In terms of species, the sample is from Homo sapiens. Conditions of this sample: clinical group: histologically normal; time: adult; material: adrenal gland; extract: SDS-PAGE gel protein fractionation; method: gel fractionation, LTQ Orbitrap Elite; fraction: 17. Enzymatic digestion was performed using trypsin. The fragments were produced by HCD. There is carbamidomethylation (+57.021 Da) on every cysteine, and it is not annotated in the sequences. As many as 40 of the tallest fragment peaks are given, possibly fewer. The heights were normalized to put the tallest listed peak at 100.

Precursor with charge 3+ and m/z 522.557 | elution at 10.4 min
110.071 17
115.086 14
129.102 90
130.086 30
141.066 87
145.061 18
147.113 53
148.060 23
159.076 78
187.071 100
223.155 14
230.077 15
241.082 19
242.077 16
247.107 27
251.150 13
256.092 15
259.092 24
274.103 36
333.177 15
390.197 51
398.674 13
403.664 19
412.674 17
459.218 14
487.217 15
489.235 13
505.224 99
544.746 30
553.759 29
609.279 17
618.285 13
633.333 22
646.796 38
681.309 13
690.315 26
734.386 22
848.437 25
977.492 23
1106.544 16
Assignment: ADSGEEENTKN(deam)GGEK, high, 99%
Monoisotopic mass: 1564.6489 Da; Cleavages seen: 10 of 14; Organism: Homo sapiens; Measured neutral mass: 1564.649 Da
Interpreted peaks: 147.113 = y1 | 333.177 = y3 | 390.197 = y4 | 505.224 = y5 | 633.333 = y6 | 489.235 = y9++ | 553.759 = y10++ | 618.285 = y11++ | 646.796 = y12++ | 187.071 = b2 | 274.103 = b3 | 129.102 = y1-H2O | 130.086 = y1-NH3 | 487.217 = y5-H2O | 544.746 = y10-H2O++ | 609.279 = y11-H2O++ | 256.092 = b3-H2O | 159.076 = a2 | 145.061 = internal SG | 230.077 = internal N(deam)GG | 241.082 = internal EE-H2O | 259.092 = internal EE | 459.218 = internal NTKN(deam)